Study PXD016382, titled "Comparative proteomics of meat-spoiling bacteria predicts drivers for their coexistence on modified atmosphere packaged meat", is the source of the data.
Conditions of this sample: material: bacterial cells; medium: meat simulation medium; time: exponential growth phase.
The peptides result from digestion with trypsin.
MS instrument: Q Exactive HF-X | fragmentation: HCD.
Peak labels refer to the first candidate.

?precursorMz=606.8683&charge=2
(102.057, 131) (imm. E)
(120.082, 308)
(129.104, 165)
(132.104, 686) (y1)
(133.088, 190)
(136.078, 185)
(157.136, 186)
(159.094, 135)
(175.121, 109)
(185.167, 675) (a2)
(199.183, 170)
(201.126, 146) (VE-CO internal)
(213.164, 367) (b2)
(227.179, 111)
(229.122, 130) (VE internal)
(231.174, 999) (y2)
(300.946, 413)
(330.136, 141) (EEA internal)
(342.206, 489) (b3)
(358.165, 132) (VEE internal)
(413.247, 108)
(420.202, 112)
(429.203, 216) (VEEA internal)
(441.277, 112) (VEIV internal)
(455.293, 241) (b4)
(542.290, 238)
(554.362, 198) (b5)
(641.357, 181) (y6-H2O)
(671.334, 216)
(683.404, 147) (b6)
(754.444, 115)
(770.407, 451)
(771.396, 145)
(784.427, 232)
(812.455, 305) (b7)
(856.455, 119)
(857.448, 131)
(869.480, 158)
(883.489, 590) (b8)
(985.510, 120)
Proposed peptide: LVEIVEEAVVI (confidence 99%)
Modifications: none; Chemical formula: C56H97N11O18; Calculated monoisotopic mass: 1211.7013 Da; Error: +17.1 ppm; Share of listed intensity explained: 59%; Source protein: Small ribosomal subunit protein uS17 (rpsQ, A0A2R7ZTT8); Location: 78-88; Residues the ladder does not order: L1-V2